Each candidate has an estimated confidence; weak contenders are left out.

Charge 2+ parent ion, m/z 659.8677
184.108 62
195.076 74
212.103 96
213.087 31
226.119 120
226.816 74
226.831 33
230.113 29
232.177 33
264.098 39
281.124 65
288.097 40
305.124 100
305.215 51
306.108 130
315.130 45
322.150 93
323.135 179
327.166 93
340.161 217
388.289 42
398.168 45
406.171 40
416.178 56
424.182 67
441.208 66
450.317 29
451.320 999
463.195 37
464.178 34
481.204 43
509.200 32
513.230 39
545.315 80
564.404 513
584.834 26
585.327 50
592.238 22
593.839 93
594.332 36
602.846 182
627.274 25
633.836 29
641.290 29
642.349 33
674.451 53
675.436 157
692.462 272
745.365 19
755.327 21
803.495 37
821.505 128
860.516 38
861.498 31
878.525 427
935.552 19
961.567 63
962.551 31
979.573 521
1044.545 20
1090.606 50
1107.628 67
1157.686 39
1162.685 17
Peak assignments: 451.320 y1 +K(+304.21); 564.404 y2 +I; 692.462 y3 +Q; 821.505 y4 +E; 878.525 y5 +G; 979.573 y6 +T; 1107.628 y7 +Q; 602.846 y8(2+) +P; 212.103 b2 +NP; 340.161 b3 +Q; 441.208 b4 +T; 627.274 b6 +GE; 755.327 b7 +Q; 674.451 y3-H2O; 675.436 y3-NH3; 803.495 y4-H2O; 860.516 y5-H2O; 861.498 y5-NH3; 961.567 y6-H2O; 962.551 y6-NH3; 1090.606 y7-NH3; 545.315 y7-H2O(2+); 593.839 y8-H2O(2+); 594.332 y8-NH3(2+); 195.076 b2-NH3; 322.150 b3-H2O; 323.135 b3-NH3; 424.182 b4-NH3; 481.204 b5-NH3; 184.108 a2; 226.119 int. PQ; 230.113 int. QT; 315.130 int. GEQ; 327.166 int. PQT; 416.178 int. QTGE; 513.230 int. PQTGE; 641.290 int. PQTGEQ; 305.215 tag ion
Best match: NPQTGEQIK(+304.21)
Confidence: very strong, 99%
Molecular formula: C50[13C]7H96N14[15N]2O19
Monoisotopic mass: 1317.7213 Da
Error: -0.4 ppm
Cleavages seen: 8 of 8
Source protein: Integration host factor subunit alpha (ihfA, Q6MMJ0)
Location: 62-70
Protein's organism: Bdellovibrio bacteriovorus
Order not fixed by the main ion series: none

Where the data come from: The proteins were cleaved with trypsin. The data come from Orbitrap Fusion Lumos.